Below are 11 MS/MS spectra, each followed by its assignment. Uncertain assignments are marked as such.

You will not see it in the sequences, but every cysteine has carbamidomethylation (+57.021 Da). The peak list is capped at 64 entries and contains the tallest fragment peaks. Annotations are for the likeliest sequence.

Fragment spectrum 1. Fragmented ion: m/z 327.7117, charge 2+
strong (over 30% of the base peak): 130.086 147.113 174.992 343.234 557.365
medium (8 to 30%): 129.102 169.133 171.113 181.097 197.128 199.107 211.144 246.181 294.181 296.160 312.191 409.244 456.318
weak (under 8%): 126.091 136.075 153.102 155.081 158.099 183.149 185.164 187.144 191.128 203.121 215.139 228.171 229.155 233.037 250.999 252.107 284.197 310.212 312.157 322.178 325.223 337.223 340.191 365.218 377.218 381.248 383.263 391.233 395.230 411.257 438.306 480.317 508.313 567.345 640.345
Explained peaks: y1 147.11, y2 246.18, y3 343.23, y4 456.32, y5 557.37, b2 199.11, b3 312.19, b4 409.24, b5 508.31, y1-H2O 129.10, y1-NH3 130.09, y2-H2O 228.17, y2-NH3 229.16, y3-H2O 325.22, y4-H2O 438.31, b2-H2O 181.10, b3-H2O 294.18, b4-H2O 391.23, a2 171.11, a3 284.20, a4 381.25, a5 480.32, PV-CO internal 169.13, LP-CO internal 183.15, TL-CO internal 187.14, PV internal 197.13, LP internal 211.14, TL internal 215.14, LPV internal 310.21, TLPV internal 411.26
Match: PTLPVK
Certainty: 99%

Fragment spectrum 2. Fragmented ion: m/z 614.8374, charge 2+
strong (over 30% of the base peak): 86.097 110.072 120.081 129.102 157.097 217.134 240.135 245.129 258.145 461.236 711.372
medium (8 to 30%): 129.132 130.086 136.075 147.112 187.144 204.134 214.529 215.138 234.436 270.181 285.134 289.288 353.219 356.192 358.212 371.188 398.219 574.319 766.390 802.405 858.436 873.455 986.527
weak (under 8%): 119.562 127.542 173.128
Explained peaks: y1 147.11, y2 204.13, y4 461.24, y5 574.32, y6 711.37, y6²⁺ 356.19, y7 858.44, b1 157.10, b2 258.15, y1-NH3 130.09, b2-H2O 240.14, b3-H2O 353.22, a1 129.10, TL-CO internal 187.14, TL internal 215.14, FH internal 285.13, LFH internal 398.22, L/I immonium 86.10, H immonium 110.07, F immonium 120.08
Match: [Carbamyl]-LTLFHIEQGK
Certainty: 99%

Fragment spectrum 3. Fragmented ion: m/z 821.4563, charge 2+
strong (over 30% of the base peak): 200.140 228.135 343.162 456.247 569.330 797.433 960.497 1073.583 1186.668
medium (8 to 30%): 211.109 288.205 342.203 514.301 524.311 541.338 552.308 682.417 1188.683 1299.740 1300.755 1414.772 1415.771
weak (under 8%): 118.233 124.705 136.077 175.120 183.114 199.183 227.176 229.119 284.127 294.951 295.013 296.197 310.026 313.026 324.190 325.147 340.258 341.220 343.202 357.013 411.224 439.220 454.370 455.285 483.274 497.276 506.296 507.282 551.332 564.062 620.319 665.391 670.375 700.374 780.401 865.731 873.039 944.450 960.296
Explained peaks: y1 175.12, y2 288.21, y4 514.30, y5 700.37, y6 797.43, y7 960.50, y8 1073.58, y9 1186.67, y10 1299.74, y11 1414.77, b2 228.14, b3 343.16, b4 456.25, b5 569.33, b6 682.42, y4-NH3 497.28, y6-NH3 780.40, b2-NH3 211.11, b3-H2O 325.15, b4-NH3 439.22, b5-NH3 552.31, b6-NH3 665.39, a2 200.14, a5 541.34, LL internal 227.18, LD internal 229.12, LLI internal 340.26, LDL internal 342.20, LDLL internal 455.29, Y immonium 136.08, y10+i 1300.76, y11+i 1415.77
Match: NLDLLIYPWPELR
Certainty: 99%

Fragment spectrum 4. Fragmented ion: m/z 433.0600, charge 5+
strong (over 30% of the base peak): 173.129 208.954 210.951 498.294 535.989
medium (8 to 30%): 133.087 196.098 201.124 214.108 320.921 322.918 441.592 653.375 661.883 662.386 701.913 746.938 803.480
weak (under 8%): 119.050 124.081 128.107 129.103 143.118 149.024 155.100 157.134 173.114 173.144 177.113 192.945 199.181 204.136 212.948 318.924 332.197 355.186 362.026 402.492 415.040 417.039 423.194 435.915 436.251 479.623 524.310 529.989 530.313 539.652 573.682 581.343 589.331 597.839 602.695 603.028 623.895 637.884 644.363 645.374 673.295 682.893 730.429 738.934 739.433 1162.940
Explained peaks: y2 204.14, y3 332.20, y11²⁺ 661.88, y11³⁺ 441.59, y13²⁺ 746.94, y13³⁺ 498.29, y14²⁺ 803.48, y14³⁺ 535.99, y15³⁺ 573.68, y16³⁺ 602.70, y1-H2O 129.10, y16³⁺+i 603.03, y11²⁺+i 662.39
Match: EILSILGLPHRPRPHLQGK
Certainty: 90%

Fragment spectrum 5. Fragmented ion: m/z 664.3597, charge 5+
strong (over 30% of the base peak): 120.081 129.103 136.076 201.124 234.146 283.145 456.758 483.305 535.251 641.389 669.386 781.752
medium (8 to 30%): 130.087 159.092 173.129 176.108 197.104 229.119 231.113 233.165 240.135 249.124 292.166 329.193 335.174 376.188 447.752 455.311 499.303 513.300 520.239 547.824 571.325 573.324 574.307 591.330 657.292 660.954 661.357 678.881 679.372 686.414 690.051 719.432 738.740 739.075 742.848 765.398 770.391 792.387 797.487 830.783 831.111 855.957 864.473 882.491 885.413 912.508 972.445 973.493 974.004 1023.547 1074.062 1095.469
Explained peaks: y3 335.17, y5 591.33, y6 719.43, y7 882.49, y9²⁺ 547.82, y11²⁺ 678.88, y14²⁺ 864.47, y16²⁺ 973.49, b5 483.31, b6 669.39, b7 797.49, b8 912.51, b8²⁺ 456.76, b9²⁺ 513.30, y1-H2O 129.10, y1-NH3 130.09, y5-NH3 574.31, y14-NH3²⁺ 855.96, b2-NH3 197.10, b8-H2O²⁺ 447.75, a5 455.31, a6 641.39, precursor-NH3⁵⁺ 660.95, DIF internal 376.19, EKFD internal 520.24, F immonium 120.08, Y immonium 136.08, W immonium 159.09
Match: GRVGLWKDIFTVSMNEKFDLVYKQKMGK
Certainty: 90%

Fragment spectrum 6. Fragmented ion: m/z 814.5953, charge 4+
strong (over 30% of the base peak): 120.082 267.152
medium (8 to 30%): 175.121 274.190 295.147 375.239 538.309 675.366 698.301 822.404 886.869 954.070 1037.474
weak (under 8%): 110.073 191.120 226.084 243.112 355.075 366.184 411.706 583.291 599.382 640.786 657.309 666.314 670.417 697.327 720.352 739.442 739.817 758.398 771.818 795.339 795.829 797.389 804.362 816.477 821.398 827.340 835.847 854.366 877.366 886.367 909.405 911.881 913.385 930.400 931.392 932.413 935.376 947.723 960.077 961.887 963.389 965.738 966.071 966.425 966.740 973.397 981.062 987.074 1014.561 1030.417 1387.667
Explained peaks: y1 175.12, y2 274.19, y3 375.24, y4 538.31, y5 675.37, y6 822.40, y6²⁺ 411.71, b2 295.15, b3 366.18, b12²⁺ 666.31, b12-H2O²⁺ 657.31, a2 267.15, H immonium 110.07, F immonium 120.08
Match: FFASSSLHHTSECTQMDHLGCM[Oxidation]HYTVR
Certainty: 75%
Other candidates: FFASSSLHHTSECTQM[Oxidation]DHLGCMHYTVR, 15%

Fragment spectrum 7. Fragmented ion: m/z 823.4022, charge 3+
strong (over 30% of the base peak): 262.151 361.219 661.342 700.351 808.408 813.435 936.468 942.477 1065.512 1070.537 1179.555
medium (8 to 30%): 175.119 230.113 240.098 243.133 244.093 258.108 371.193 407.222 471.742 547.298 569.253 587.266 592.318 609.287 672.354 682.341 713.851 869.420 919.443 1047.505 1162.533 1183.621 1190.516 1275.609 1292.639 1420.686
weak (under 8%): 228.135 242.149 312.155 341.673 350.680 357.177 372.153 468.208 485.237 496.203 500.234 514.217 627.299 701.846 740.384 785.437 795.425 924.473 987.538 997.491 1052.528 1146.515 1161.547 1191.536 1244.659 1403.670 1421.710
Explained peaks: y1 175.12, y2 262.15, y3 361.22, y4 547.30, y5 661.34, y6 808.41, y7 936.47, y8 1065.51, y9 1179.56, y10 1292.64, y11 1420.69, b12 1403.67, y8-H2O 1047.51, y9-H2O 1161.55, y9-NH3 1162.53, y10-NH3 1275.61, y11-H2O²⁺ 701.85, LN internal 228.14, EQ-CO internal 230.11, EQ-H2O internal 240.10, QL internal 242.15, LE internal 243.13, NE internal 244.09, EQ internal 258.11, LNE internal 357.18, LEQ internal 371.19, NEQ internal 372.15, EQLN internal 485.24
Match: [Carbamyl]-M[Oxidation]LNTSSLLEQLNEQFNWVSR
Certainty: 99%

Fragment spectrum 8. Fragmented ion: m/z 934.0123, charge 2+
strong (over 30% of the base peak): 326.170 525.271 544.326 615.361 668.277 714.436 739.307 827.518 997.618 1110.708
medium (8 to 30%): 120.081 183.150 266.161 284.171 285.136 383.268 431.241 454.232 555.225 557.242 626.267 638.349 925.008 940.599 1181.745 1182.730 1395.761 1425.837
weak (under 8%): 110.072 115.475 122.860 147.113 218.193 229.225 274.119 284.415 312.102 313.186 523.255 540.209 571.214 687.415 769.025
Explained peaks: y1 147.11, y2 284.17, y3 431.24, y4 544.33, y5 615.36, y6 714.44, y7 827.52, y8 940.60, y9 997.62, y10 1110.71, y11 1181.75, b5 557.24, y2-H2O 266.16, b6-H2O 668.28, b7-H2O 739.31, precursor-H2O²⁺ 925.01, FH internal 285.14, PLD internal 326.17, GLLV internal 383.27, H immonium 110.07, F immonium 120.08
Match: ACPLDQ[Deamidated]AIGLLVAIFHK
Certainty: 80%
Other candidates: ACPLDQAIGLLVAIFHK via the M+1 peak, 20%

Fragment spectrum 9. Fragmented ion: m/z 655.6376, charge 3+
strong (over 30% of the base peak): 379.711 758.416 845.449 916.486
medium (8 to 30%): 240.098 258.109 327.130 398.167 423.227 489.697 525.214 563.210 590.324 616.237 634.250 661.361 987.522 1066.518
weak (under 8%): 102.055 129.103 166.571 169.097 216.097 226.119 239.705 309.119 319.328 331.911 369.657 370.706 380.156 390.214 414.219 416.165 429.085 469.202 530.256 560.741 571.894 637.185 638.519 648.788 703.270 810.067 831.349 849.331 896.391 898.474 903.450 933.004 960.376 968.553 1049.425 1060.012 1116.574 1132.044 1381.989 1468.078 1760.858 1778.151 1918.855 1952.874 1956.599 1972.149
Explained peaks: y3 390.21, y5 590.32, y6 661.36, y7 758.42, y7²⁺ 379.71, y8 845.45, y8²⁺ 423.23, y9 916.49, y10 987.52, y11 1116.57, b2 258.11, b6 634.25, b8 849.33, b10 1049.43, y7-H2O²⁺ 370.71, y8-H2O²⁺ 414.22, y9-H2O 898.47, b2-H2O 240.10, b3-H2O 327.13, b4-H2O 398.17, b5-H2O 469.20, b6-H2O 616.24, b7-H2O 703.27, b9-H2O 960.38, a1 102.06, PA internal 169.10, QS internal 216.10
Match: EQSAAM[Oxidation]SQEAASPATVQSR
Certainty: 99%

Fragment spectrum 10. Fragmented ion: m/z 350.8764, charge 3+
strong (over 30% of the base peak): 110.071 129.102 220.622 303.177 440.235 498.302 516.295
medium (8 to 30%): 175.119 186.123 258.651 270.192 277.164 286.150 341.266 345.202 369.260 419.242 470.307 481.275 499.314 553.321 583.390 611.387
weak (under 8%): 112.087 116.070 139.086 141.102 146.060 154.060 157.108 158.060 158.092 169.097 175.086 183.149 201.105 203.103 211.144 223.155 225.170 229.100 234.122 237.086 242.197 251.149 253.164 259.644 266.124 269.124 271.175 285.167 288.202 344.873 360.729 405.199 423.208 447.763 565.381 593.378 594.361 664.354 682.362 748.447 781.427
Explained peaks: y1 175.12, y2 303.18, y3 440.24, y3²⁺ 220.62, y4 553.32, y4²⁺ 277.16, y5 682.36, y6 781.43, y7²⁺ 447.76, b2 270.19, b3 369.26, b4 498.30, b5 611.39, b6 748.45, y1-H2O 157.11, y1-NH3 158.09, y2-H2O 285.17, y2-NH3 286.15, y3-NH3 423.21, y5-H2O 664.35, b2-NH3 253.16, b4-NH3 481.28, b5-H2O 593.38, b5-NH3 594.36, a2 242.20, a3 341.27, a4 470.31, a5 583.39, precursor-H2O³⁺ 344.87, precursor-NH3³⁺ 345.20, LH-CO internal 223.16, LH internal 251.15, HQ internal 266.12, H immonium 110.07, R-NH3 immonium 112.09
Match: RIVELHQR
Certainty: 99%

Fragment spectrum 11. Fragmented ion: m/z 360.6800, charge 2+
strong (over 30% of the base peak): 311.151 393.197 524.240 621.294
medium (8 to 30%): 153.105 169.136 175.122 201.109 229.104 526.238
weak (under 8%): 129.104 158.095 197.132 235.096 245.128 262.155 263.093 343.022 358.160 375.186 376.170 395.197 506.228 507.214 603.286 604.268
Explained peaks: y1 175.12, y2 262.16, y3 393.20, y4 524.24, y5 621.29, y5²⁺ 311.15, b2 197.13, y1-NH3 158.10, y2-NH3 245.13, y3-H2O 375.19, y3-NH3 376.17, y4-H2O 506.23, y4-NH3 507.21, y5-H2O 603.29, y5-NH3 604.27, a2 169.14, PM-CO internal 201.11, PM internal 229.10, MM-CO internal 235.10, MM internal 263.09
Match: VPMMSR
Certainty: 99%

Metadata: This sample is of Homo sapiens origin. Protein digestion was performed with trypsin. Method used for fragmentation: HCD.